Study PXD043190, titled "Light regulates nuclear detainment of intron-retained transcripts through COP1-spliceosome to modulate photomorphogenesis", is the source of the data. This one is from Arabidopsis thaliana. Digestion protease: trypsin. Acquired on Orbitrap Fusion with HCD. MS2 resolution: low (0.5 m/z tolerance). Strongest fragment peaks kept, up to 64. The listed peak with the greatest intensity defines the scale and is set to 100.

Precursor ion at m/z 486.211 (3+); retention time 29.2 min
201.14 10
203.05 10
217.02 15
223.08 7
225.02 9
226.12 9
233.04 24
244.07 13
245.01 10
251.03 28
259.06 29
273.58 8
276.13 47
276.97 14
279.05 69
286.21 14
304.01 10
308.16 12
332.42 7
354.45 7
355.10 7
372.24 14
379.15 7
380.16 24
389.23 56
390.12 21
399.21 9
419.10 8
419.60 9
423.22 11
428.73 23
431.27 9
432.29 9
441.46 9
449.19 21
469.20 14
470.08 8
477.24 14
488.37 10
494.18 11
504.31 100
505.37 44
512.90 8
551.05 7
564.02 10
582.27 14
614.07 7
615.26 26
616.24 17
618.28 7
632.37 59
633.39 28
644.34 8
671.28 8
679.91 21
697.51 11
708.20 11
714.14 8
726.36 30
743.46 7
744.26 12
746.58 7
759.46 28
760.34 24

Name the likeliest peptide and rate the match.
YDTSDDQQDITR
How sure: 0.99
Lower-ranked matches: nothing close

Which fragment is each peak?
y2	276.13
b2	279.05
b3	380.16
y3	389.23
y3 iso1	390.12
b4-H2O	449.19
b8 2+	477.24
y4	504.31
y4 iso1	505.37
b5 or b10-H2O 2+	582.27
y5-NH3	615.26
y5	632.37
y5 iso1	633.39

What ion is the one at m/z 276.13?
The identity of the m/z 276.13 peak is y2: the last 2 residues (TR), charge 1+.

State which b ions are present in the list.
b2, b3 and b8.